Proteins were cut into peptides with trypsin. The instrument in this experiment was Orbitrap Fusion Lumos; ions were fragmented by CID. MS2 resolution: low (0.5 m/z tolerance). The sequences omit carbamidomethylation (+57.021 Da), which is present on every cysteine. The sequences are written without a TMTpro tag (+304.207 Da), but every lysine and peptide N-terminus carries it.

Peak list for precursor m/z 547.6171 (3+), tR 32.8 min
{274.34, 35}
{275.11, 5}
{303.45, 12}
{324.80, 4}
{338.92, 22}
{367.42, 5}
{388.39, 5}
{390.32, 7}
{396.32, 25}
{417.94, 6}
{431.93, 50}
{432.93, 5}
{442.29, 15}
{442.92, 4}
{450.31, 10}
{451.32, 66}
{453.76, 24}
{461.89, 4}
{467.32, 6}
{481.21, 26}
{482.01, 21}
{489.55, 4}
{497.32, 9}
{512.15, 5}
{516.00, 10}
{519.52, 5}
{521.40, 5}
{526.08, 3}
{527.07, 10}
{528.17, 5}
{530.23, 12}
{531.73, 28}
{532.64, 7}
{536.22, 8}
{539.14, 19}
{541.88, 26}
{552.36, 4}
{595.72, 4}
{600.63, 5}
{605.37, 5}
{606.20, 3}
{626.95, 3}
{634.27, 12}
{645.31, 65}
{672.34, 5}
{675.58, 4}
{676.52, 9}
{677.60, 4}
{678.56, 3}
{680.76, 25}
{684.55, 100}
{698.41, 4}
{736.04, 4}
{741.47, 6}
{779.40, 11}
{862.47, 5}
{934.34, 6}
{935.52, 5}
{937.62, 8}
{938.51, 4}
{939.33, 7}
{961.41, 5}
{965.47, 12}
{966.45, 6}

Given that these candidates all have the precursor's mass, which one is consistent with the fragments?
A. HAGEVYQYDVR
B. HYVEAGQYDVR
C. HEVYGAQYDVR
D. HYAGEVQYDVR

D. Matched b and y ion counts: 10 for A, 12 for B, 10 for C and 19 for D.

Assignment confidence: confident
Peak labels: {"274.34": "y2", "303.45": "b2(2+)", "338.92": "b3(2+)", "390.32": "y6(2+)", "431.93": "b5(2+)", "442.29": "b1", "481.21": "b6(2+)", "541.88": "precursor-H2O(3+)", "552.36": "y4", "605.37": "b2", "626.95": "b8(2+)", "676.52": "b3", "677.60": "b3 M+1", "684.55": "b9(2+)", "779.40": "y6", "862.47": "b5", "965.47": "y8", "966.45": "y8 M+1"}